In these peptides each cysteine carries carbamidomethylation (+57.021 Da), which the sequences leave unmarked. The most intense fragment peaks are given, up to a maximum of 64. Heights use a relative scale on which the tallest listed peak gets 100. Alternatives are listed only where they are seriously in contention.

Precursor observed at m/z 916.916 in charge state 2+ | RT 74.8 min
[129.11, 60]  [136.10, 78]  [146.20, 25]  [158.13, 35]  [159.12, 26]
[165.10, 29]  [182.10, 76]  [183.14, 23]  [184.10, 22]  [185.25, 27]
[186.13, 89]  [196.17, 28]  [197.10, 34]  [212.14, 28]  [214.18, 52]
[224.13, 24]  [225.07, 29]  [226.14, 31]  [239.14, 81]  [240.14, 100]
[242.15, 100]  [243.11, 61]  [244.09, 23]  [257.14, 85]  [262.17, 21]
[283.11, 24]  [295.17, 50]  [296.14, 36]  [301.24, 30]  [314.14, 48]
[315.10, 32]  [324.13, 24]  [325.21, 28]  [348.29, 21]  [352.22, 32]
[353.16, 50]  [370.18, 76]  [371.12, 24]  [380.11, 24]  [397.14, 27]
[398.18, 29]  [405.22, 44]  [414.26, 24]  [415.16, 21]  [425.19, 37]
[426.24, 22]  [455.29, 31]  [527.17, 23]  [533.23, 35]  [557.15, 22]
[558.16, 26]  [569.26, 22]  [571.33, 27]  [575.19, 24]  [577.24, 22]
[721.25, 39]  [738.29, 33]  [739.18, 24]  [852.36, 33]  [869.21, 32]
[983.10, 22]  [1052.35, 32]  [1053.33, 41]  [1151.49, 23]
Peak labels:
186.13,b2
136.10,imm Y
182.10,y1
295.17,y2
314.14,b4
405.22,y3-H2O
721.25,b7-NH3
533.23,y4-H2O
158.13,a2
738.29,b7
869.21,b8
226.14,b3-NH3
398.18,b5-NH3
225.07,b3-H2O
165.10,y1-NH3
397.14,b5-H2O
558.16,b6-NH3
575.19,b6
1151.49,b11-H2O
557.15,b6-H2O
415.16,b5
Best candidate: NAGATCYMNSVIQQLY, probability 0.99
Modifications: only the fixed ones
Elemental formula: C78H121N21O26S2
Bonds covered: 8 of 15
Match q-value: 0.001
Peptide ends: one end was not made by the enzyme
Order not shown by the fragments: N1-A2, G3-A4, N9-Q14

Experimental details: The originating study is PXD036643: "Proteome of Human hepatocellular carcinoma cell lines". Source organism: Homo sapiens. Sample details: run type: fraction series; strain: HCCLM3; material: cultured cells; health: hepatocellular carcinoma; medium: DMEM with 10% fetal bovine serum; extract: whole-cell lysate tryptic peptides, high-pH reversed-phase fractionated; fraction: 6. enzyme=trypsin. For these measurements the instrument was Q Exactive HF and fragmentation was done by HCD. Expect fragment mass errors of up to 0.5 m/z.